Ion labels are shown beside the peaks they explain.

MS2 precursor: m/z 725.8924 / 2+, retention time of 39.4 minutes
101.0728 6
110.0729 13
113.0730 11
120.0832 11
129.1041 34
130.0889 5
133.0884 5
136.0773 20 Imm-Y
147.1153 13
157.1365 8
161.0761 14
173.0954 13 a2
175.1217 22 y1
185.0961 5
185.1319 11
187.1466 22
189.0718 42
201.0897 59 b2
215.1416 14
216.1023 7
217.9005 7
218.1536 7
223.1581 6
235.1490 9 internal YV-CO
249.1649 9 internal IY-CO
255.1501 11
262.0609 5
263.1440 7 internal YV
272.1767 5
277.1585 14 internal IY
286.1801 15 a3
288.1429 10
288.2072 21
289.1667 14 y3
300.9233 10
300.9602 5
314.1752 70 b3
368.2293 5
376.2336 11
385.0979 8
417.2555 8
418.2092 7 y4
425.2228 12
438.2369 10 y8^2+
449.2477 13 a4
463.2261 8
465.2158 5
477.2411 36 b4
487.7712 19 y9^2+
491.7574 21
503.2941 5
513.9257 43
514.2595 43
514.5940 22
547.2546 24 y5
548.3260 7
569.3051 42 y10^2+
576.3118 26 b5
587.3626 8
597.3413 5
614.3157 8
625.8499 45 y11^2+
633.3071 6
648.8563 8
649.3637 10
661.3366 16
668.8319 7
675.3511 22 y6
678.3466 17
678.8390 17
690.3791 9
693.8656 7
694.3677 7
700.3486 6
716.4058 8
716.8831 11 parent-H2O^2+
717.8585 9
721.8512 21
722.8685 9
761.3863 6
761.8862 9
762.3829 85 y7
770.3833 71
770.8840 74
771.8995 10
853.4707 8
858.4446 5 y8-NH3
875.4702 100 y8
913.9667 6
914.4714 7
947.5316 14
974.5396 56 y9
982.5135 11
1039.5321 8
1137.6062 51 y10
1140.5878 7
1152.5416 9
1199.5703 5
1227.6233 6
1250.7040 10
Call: AEIYVLSKEEGGR - confident
Mods: none
Calculated monoisotopic mass: 1449.7464 Da
Precursor mass error: +16.5 ppm
Intensity explained: 46%
Neutral mass: 1449.770 Da

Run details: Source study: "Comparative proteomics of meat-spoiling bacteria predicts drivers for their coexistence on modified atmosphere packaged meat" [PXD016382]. Sample details: material: bacterial cells; medium: meat simulation medium; time: exponential growth phase. Cleaved with trypsin. The instrument was Q Exactive HF-X, and the fragmentation method was HCD.